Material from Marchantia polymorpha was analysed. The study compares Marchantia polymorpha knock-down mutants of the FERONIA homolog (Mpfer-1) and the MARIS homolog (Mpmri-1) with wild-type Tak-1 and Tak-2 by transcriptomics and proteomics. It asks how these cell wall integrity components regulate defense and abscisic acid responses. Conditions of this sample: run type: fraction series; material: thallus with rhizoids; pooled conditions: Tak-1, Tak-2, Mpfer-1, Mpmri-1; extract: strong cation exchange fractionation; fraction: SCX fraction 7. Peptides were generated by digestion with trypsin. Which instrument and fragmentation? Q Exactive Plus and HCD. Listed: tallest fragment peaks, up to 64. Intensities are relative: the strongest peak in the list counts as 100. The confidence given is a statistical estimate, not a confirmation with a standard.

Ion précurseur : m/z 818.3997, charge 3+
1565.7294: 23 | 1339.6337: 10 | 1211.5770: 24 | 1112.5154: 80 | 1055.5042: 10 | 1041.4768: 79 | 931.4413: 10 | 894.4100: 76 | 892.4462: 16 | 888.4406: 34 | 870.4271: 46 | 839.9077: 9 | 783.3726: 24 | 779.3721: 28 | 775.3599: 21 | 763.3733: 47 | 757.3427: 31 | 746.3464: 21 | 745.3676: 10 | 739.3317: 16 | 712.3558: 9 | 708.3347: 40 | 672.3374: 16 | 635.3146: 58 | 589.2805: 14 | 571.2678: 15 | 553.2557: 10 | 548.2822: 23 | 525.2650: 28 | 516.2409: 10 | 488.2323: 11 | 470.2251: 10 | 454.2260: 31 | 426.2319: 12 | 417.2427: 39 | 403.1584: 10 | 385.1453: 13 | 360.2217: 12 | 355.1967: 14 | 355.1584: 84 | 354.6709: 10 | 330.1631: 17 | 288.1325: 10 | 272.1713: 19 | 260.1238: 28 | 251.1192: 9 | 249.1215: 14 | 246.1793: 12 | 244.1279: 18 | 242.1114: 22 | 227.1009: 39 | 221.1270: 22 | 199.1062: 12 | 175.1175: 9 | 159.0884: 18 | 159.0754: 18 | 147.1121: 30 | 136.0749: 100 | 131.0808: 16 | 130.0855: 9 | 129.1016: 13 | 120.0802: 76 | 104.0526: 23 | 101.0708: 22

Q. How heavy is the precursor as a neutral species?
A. The calculation (m/z − 1.00728) × 3 returns 2452.177 Da.

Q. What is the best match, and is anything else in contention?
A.
#1 SATLDTWLPEQVAFMQSMGNVK - near certain

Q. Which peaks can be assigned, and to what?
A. y1 at 147.1121, y2 at 246.1793, y3 at 360.2217, y4 at 417.2427, y5 at 548.2822, y6 at 635.3146, y7 at 763.3733, y8 at 894.4100, y9 at 1041.4768, y10 at 1112.5154, y11 at 1211.5770, y12 at 1339.6337, y14 at 1565.7294, y14++ at 783.3726, y15++ at 839.9077, b2 at 159.0754, b3 at 260.1238, b5 at 488.2323, b6 at 589.2805, b7 at 775.3599, b8 at 888.4406, y1-H2O at 129.1016, y1-NH3 at 130.0855, y7-H2O at 745.3676, y7-NH3 at 746.3464, b3-H2O at 242.1114, b4-H2O at 355.1967, b5-H2O at 470.2251, b6-H2O at 571.2678, b7-H2O at 757.3427, b8-H2O at 870.4271, a2 at 131.0808, internal PE-CO at 199.1062, internal PE at 227.1009, internal TW at 288.1325, internal TLD at 330.1631, internal PEQ at 355.1584, internal DTW-H2O at 385.1453, internal DTW at 403.1584, internal PEQV at 454.2260, internal LDTW at 516.2409, internal PEQVA at 525.2650, imm. Q at 101.0708, imm. M at 104.0526, imm. F at 120.0802, imm. W at 159.0884

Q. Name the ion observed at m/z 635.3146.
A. Identity of m/z 635.3146: y6 - the last 6 residues (SMGNVK), charge 1+.

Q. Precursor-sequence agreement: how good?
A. From the calculated m/z, 818.3995, an error of +0.2 ppm follows.